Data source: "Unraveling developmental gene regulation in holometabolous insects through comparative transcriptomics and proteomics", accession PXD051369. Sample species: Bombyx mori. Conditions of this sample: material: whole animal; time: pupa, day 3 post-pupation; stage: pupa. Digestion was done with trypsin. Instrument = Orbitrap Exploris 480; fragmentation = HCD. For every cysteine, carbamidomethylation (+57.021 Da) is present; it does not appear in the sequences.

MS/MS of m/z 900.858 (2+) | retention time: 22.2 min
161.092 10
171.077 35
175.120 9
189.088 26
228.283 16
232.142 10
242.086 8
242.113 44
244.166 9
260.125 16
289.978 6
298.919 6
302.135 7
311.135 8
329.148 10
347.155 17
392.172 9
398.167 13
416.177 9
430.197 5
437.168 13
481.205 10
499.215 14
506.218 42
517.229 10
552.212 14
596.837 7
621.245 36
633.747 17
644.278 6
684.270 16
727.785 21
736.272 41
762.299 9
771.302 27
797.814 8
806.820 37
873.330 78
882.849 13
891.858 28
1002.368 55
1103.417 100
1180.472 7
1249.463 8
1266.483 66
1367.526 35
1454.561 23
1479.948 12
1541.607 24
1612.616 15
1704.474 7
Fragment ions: 175.120 = y1 +R, 232.142 = y2 +G, 392.172 = y3 +C, 506.218 = y4 +N, 621.245 = y5 +D, 736.272 = y6 +D, 873.330 = y7 +H, 1002.368 = y8 +E, 1103.417 = y9 +T, 552.212 = y9^2, 1266.483 = y10 +Y, 633.747 = y10^2, 1367.526 = y11 +T, 684.270 = y11^2, 1454.561 = y12 +S, 727.785 = y12^2, 1541.607 = y13 +S, 771.302 = y13^2, 1612.616 = y14 +A, 806.820 = y14^2, 189.088 = b2 +ST, 260.125 = b3 +A, 347.155 = b4 +S, 1180.472 = b11, 1249.463 = y10-NH3, 762.299 = y13-H2O^2, 797.814 = y14-H2O^2, 171.077 = b2-H2O, 242.113 = b3-H2O, 329.148 = b4-H2O, 416.177 = b5-H2O, 517.229 = b6-H2O, 161.092 = a2, 891.858 = precursor-H2O^2
ID: STASSTYTEHDDNCGR
Estimated confidence: 99%
Alternatives: n/a
Share of listed intensity explained: 85%; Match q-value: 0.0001